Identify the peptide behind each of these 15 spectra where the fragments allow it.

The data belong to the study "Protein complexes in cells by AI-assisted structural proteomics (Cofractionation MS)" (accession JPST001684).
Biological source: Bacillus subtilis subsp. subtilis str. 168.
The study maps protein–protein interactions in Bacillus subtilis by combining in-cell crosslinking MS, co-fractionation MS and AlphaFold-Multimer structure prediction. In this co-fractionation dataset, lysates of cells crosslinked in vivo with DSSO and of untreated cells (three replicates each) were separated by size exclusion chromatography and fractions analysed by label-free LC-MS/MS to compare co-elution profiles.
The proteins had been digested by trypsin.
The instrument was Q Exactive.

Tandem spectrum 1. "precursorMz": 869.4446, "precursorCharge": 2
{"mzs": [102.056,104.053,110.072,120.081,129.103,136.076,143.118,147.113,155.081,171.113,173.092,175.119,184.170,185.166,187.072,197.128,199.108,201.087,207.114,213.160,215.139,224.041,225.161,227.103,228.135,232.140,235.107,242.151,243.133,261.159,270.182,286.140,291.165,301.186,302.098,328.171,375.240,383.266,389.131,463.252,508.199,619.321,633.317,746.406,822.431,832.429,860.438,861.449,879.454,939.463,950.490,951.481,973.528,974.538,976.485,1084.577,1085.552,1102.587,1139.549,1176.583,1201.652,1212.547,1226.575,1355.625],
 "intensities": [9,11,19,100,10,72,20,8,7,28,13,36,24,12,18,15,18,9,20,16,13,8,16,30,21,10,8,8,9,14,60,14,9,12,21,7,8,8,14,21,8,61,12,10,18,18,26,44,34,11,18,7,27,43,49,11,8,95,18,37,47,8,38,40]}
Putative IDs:
#1 GIVIESYGSGGVPFE[Methyl]GR, probability 85%
#2 none of these, probability 15%
Precursor error: +0.7 ppm | Share of listed intensity explained: 40% | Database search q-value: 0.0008 | Source protein: L-asparaginase 1 (ansA, P26900) | Position in protein: 228-244 | Taxon: Bacillus subtilis
Fragment annotation:
175.119,y1
232.140,y2
619.321,y5
832.429,y8
976.485,y10
1139.549,y11
1226.575,y12
1355.625,y13
171.113,b2
270.182,b3
383.266,b4
143.118,a2
860.438,parent-H2O²⁺
102.056,E immonium
120.081,F immonium
136.076,Y immonium

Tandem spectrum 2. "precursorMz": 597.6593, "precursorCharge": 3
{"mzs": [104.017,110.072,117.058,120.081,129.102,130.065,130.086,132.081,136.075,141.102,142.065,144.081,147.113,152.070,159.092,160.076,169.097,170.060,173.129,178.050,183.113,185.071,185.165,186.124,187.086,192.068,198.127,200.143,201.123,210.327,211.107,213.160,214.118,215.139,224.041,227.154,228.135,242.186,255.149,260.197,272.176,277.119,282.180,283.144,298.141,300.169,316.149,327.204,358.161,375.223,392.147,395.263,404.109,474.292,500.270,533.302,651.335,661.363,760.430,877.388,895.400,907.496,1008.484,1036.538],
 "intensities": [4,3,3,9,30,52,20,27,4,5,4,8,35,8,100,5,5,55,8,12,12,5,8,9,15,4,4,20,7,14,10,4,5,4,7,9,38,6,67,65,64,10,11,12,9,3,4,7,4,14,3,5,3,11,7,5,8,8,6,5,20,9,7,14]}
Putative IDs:
#1 LNVLDSIEFVQSE[Methyl]RK, probability 50%
#2 LNVLDSIEFVQSER[Methyl]K, probability 40%
Positional isomers that this scan does not fully resolve.
Source protein: Phenylalanine--tRNA ligase beta subunit (pheT, P17922) | Position in protein: 636-650 | Taxon: Bacillus subtilis
Fragment annotation for the first candidate:
147.113,y1
533.302,y4
661.363,y5
760.430,y6
907.496,y7
1036.538,y8
228.135,b2
327.204,b3
129.102,y1-H2O
130.086,y1-NH3
211.107,b2-NH3
200.143,a2
120.081,F immonium

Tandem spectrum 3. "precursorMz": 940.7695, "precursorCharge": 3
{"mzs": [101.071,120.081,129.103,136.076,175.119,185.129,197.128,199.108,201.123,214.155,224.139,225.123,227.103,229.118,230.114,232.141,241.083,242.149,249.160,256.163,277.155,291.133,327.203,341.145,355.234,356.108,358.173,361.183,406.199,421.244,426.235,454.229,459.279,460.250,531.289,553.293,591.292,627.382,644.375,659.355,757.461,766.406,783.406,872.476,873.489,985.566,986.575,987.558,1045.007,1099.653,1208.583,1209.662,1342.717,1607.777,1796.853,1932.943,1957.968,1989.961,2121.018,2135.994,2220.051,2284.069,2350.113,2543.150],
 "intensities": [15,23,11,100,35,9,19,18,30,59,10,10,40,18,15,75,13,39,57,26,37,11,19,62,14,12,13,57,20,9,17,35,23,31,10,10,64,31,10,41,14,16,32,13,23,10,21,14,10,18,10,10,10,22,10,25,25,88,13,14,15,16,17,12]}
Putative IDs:
#1 LYEMFM[Oxidation]GPLDASIAW[Dioxidation]SESGLDGARR, probability 20%
#2 LYEM[Oxidation]FMGPLDASIAW[Dioxidation]SESGLDGARR, probability 15%
#3 none of these, probability 65%
Positional isomers that this scan does not fully resolve.
Fragment annotation for the first candidate:
175.119,y1
459.279,y4
1607.777,y15
1932.943,y18
1989.961,y19
2284.069,y21
277.155,b2
406.199,b3
249.160,a2
120.081,F immonium
136.076,Y immonium

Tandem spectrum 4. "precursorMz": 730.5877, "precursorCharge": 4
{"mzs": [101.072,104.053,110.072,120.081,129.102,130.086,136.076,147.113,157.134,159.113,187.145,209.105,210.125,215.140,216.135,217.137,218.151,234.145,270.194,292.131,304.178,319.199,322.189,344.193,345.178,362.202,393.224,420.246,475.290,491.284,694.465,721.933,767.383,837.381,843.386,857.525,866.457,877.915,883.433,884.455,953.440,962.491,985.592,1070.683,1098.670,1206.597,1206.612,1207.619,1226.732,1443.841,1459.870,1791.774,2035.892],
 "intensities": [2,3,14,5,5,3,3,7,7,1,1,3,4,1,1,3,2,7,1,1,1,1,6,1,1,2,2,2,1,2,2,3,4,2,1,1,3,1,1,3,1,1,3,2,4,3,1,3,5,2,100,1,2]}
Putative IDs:
#1 AIHAGFTSVMIDASHHPFEENVATTAK + a calcium ion in place of two protons (+37.947 Da) (site open), probability 40%
#2 none of these, probability 60%
Fragment annotation:
147.113,y1
218.151,y2
319.199,y3
420.246,y4
491.284,y5
962.491,y9
1206.597,y11
1791.774,y16
2035.892,y18
322.189,b3
393.224,b4
884.455,b9
129.102,y1-H2O
130.086,y1-NH3
344.193,y7-NH3²⁺
304.178,b3-H2O
767.383,b8-H2O
866.457,b9-H2O
157.134,a2
345.178,internal ATTA
104.053,M immonium
110.072,H immonium
120.081,F immonium

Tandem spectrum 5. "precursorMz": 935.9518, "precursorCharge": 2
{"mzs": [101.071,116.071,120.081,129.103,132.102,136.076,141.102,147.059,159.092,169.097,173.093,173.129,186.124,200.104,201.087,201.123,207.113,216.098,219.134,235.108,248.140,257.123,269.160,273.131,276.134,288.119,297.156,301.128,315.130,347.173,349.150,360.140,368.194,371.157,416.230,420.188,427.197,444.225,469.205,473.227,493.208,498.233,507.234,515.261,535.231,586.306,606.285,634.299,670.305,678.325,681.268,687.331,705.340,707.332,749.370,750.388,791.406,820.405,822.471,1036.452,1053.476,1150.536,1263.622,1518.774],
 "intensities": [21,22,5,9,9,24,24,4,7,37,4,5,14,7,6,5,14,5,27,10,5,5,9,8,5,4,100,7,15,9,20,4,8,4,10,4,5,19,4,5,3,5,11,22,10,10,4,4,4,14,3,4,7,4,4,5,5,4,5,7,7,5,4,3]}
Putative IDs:
#1 SFNWYQQVIATNGE[Methyl]SL, probability 45%
#2 SFNWYQQVIATNGE[Methyl]SI, probability 45%
#3 none of these, probability 10%
Leucine and isoleucine cannot be told apart here.
Fragment annotation for the first candidate:
132.102,y1
219.134,y2
634.299,y6
705.340,y7
235.108,b2
349.150,b3
535.231,b4
1053.476,b8
201.123,y2-H2O
687.331,y7-H2O
681.268,b5-NH3
1036.452,b8-NH3
207.113,a2
507.234,a4
288.119,internal GE[Methyl]S
315.130,internal NGE[Methyl]
420.188,internal YQQ
101.071,Q immonium
120.081,F immonium
136.076,Y immonium
159.092,W immonium

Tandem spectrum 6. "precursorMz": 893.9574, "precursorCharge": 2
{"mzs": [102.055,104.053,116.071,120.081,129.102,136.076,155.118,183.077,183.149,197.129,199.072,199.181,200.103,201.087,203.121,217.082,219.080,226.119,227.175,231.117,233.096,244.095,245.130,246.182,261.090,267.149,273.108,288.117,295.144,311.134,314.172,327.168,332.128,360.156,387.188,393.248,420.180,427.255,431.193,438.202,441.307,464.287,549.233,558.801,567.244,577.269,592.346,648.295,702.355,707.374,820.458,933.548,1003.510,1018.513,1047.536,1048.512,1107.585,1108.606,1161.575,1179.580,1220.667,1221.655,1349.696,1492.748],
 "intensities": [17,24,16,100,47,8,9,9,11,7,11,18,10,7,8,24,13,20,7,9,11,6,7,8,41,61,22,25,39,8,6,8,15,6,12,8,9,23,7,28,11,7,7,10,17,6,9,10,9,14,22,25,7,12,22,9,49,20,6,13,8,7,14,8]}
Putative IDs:
#1 FFE[+14.0157]EIC[+71.0371]LLDQAFVK, probability 40%
#2 none of these, probability 60%
Fragment annotation:
246.182,y2
393.248,y3
464.287,y4
592.346,y5
707.374,y6
820.458,y7
933.548,y8
1107.585,y9
1220.667,y10
295.144,b2
438.202,b3
567.244,b4
129.102,y1-H2O
549.233,b4-H2O
267.149,a2
199.181,internal LL-CO
200.103,internal QA
227.175,internal LL
244.095,internal DQ
273.108,internal E[+14.0157]E
102.055,E immonium
120.081,F immonium

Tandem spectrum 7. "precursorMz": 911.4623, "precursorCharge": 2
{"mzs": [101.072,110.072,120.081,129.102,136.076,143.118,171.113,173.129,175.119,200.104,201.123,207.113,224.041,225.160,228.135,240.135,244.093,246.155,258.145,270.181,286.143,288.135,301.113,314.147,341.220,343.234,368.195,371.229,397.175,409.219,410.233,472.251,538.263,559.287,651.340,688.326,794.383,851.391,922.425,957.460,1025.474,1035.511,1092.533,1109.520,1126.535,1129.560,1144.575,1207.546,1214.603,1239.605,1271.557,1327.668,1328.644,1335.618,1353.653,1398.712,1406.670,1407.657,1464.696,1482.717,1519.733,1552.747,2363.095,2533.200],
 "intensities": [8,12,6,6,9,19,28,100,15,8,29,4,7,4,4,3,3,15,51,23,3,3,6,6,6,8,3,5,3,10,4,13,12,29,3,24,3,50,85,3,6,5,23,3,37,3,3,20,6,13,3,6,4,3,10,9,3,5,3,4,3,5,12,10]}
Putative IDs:
#1 GIVAQNLTN[Deamidated]MQIESFR, probability 65%
#2 GIVAQNLTNMQ[Deamidated]IESFR, probability 25%
Positional isomers that this scan does not fully resolve.
Source protein: Succinate dehydrogenase flavoprotein subunit (sdhA, P08065) | Position in protein: 173-188 | Taxon: Bacillus subtilis
Fragment annotation for the first candidate:
175.119,y1
409.219,y3
538.263,y4
651.340,y5
1025.474,y8
1126.535,y9
1239.605,y10
1353.653,y11
1552.747,y13
171.113,b2
270.181,b3
341.220,b4
1464.696,y12-NH3
1482.717,b14-H2O
143.118,a2
314.147,internal AQN
101.072,Q immonium
120.081,F immonium

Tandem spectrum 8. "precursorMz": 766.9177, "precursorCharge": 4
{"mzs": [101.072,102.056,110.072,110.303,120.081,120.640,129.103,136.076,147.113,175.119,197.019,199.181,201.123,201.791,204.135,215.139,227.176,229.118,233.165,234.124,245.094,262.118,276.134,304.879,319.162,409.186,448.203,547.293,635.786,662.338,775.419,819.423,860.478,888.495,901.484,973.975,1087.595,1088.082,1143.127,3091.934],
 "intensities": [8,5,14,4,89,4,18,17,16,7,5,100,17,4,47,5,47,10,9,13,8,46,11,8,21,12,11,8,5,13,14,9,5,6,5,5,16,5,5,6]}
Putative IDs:
#1 ILFNFQQLLSQHKEELAHLITIEN[Deamidated]GK, probability 90%
Precursor error: +0.8 ppm | Share of listed intensity explained: 81% | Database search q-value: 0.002 | Source protein: Malonate-semialdehyde dehydrogenase (iolA, P42412) | Position in protein: 71-96 | Taxon: Bacillus subtilis
Fragment annotation:
147.113,y1
204.135,y2
319.162,y3
448.203,y4
662.338,y6
775.419,y7
888.495,y8
1087.595,y19²⁺
227.176,b2
129.103,y1-H2O
1143.127,y20-NH3²⁺
199.181,a2
201.123,internal LS
215.139,internal IT
234.124,internal FN-CO
262.118,internal FN
276.134,internal FQ
409.186,internal FNF
101.072,Q immonium
102.056,E immonium
110.072,H immonium
120.081,F immonium

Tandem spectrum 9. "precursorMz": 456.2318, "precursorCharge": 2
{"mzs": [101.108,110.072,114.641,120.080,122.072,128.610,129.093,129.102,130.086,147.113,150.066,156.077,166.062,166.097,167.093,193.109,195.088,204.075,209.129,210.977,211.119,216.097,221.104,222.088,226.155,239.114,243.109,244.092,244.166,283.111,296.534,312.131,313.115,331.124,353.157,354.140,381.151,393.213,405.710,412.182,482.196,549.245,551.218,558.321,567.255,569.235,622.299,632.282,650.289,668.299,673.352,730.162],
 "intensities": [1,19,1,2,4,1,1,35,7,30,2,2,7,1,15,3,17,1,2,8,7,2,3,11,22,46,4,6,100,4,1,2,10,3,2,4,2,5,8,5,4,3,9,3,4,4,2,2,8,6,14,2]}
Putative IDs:
#1 THN[Deamidated]QSVPK, probability 95%
#2 THNQ[Deamidated]SVPK, probability 5%
Positional isomers that this scan does not fully resolve.
Precursor error: -2.0 ppm | Share of listed intensity explained: 76% | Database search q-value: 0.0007 | Source protein: Cell division protein FtsZ (ftsZ, P17865) | Position in protein: 336-343 | Taxon: Bacillus subtilis
Fragment annotation for the first candidate:
147.113,y1
244.166,y2
558.321,y5
673.352,y6
405.710,y7²⁺
239.114,b2
354.140,b3
482.196,b4
569.235,b5
668.299,b6
129.102,y1-H2O
130.086,y1-NH3
226.155,y2-H2O
221.104,b2-H2O
551.218,b5-H2O
650.289,b6-H2O
211.119,a2
216.097,internal QS
244.092,internal N[Deamidated]Q
313.115,internal N[Deamidated]QS-H2O
331.124,internal N[Deamidated]QS
381.151,internal HN[Deamidated]Q
101.108,K immonium
110.072,H immonium

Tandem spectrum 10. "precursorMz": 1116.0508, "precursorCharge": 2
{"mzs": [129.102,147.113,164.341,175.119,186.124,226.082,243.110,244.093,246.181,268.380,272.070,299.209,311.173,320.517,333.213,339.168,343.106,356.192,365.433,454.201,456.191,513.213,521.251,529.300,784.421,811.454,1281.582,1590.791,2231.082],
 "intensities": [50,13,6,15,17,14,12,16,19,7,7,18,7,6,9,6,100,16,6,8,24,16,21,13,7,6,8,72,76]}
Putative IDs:
#1 C[+71.0371]N[-17.0265]ALGKPVITATQMLDSMQR, probability 40%
#2 none of these, probability 60%
Fragment annotation:
175.119,y1
521.251,y4
1281.582,y11
1590.791,y14
272.070,b2
343.106,b3
456.191,b4
513.213,b5
186.124,internal GK
299.209,internal LGK
339.168,internal N[-17.0265]ALG

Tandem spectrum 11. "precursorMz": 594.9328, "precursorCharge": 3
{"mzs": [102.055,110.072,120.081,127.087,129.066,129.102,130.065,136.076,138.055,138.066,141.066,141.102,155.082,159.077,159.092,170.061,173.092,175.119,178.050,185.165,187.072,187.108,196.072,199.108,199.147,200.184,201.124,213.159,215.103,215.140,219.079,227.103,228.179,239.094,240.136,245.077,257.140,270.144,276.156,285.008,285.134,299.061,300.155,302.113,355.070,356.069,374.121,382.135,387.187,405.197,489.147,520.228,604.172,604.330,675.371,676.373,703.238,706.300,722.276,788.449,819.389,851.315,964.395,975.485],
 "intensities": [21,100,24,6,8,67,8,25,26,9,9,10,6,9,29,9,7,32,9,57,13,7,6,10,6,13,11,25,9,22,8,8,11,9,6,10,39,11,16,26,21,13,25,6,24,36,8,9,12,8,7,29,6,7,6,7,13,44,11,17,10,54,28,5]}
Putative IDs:
#1 N[Ammonia-loss]GSEVHDEIIWDEEK, probability 65%
#2 none of these, probability 35%
Fragment annotation:
276.156,y2
405.197,y3
520.228,y4
706.300,y5
819.389,y6
722.276,b7
851.315,b8
964.395,b9
129.102,y1-H2O
387.187,y3-H2O
374.121,internal DEE
382.135,internal HDE
102.055,E immonium
110.072,H immonium
159.092,W immonium

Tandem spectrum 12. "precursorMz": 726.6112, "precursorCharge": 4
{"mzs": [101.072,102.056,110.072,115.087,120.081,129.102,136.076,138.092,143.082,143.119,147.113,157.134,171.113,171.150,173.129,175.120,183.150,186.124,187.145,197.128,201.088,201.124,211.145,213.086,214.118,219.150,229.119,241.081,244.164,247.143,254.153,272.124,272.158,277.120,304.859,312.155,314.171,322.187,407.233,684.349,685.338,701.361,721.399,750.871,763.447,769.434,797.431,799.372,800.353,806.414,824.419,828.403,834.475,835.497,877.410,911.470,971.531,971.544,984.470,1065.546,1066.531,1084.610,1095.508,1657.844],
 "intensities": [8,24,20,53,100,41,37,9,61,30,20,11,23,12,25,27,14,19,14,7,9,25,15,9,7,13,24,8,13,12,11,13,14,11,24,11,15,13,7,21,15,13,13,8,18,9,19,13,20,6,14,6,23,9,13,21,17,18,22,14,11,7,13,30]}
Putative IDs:
#1 DPRFPEGINVEFVETVNEQELHFR as its M+2 isotope, probability 80%
#2 none of these, probability 20%
Fragment annotation:
175.120,y1
322.187,y2
701.361,y5
824.419,y13²⁺
213.086,b2
799.372,b7
750.871,b13²⁺
684.349,y5-NH3
101.072,Q immonium
102.056,E immonium
110.072,H immonium
120.081,F immonium

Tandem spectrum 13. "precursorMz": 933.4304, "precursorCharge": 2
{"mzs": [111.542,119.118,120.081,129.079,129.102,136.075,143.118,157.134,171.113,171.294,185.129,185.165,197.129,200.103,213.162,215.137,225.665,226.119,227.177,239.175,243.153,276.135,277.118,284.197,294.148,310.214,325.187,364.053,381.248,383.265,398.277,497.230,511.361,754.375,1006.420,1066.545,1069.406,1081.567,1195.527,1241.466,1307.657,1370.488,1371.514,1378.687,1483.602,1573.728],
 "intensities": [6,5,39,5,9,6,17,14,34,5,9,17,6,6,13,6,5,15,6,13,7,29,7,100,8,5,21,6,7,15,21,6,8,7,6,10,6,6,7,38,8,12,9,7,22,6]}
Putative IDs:
#1 GILVLEGDYEAGDAFQF with a sodium ion in place of a proton (+21.982 Da) (unlocalised), probability 40%
#2 none of these, probability 60%
Fragment annotation:
294.148,y2
1069.406,y9
1241.466,y11
1370.488,y12
1483.602,y13
171.113,b2
284.197,b3
383.265,b4
276.135,y2-H2O
277.118,y2-NH3
143.118,a2
185.165,internal LV-CO
213.162,internal LV
227.177,internal IL
120.081,F immonium
136.075,Y immonium

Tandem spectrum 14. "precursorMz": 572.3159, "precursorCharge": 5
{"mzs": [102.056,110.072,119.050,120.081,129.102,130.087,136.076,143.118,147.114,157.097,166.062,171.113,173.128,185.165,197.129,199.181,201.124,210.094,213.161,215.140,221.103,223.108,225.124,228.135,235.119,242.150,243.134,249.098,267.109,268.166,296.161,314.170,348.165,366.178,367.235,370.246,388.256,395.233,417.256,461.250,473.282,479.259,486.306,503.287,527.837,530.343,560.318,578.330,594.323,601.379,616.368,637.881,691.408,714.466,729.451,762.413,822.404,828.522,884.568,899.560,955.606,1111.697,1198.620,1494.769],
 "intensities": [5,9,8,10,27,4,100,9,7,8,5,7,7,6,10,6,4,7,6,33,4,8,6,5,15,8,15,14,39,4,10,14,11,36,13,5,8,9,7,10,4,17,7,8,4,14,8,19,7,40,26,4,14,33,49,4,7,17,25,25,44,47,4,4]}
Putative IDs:
#1 EHVLVILPHPDDESYGVAGLIALNRK as its M+2 isotope, probability 99%
Share of listed intensity explained: 64% | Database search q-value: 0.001 | Source protein: Probable N-acetyl-alpha-D-glucosaminyl L-malate deacetylase 2 (bshB2, O31857) | Position in protein: 3-28 | Taxon: Bacillus subtilis
Fragment annotation:
147.114,y1
417.256,y3
530.343,y4
601.379,y5
714.466,y6
884.568,y8
955.606,y9
527.837,y10²⁺
1111.697,y11
637.881,y12²⁺
267.109,b2
366.178,b3
479.259,b4
578.330,b5
691.408,b6
1494.769,b13
129.102,y1-H2O
130.087,y1-NH3
249.098,b2-H2O
348.165,b3-H2O
461.250,b4-H2O
560.318,b5-H2O
102.056,a1
143.118,internal VA-CO
157.097,internal GV
171.113,internal VA
185.165,internal VL-CO
213.161,internal VL
228.135,internal LN
235.119,internal PH
242.150,internal AGL
110.072,H immonium
136.076,Y immonium

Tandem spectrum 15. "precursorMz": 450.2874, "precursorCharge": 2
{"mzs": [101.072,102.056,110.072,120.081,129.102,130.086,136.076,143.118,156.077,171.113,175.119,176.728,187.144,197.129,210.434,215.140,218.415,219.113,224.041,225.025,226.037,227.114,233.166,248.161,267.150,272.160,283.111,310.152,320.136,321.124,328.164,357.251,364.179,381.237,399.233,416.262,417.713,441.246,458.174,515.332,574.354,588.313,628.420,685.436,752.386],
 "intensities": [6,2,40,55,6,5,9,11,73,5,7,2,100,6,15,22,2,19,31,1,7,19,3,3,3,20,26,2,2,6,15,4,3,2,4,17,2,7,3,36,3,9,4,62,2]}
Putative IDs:
#1 TLGIVGLGR[Methyl], probability 30%
#2 none of these, probability 70%
Fragment annotation:
416.262,y4
515.332,y5
628.420,y6
685.436,y7
215.140,b2
272.160,b3
399.233,y4-NH3
197.129,b2-H2O
187.144,a2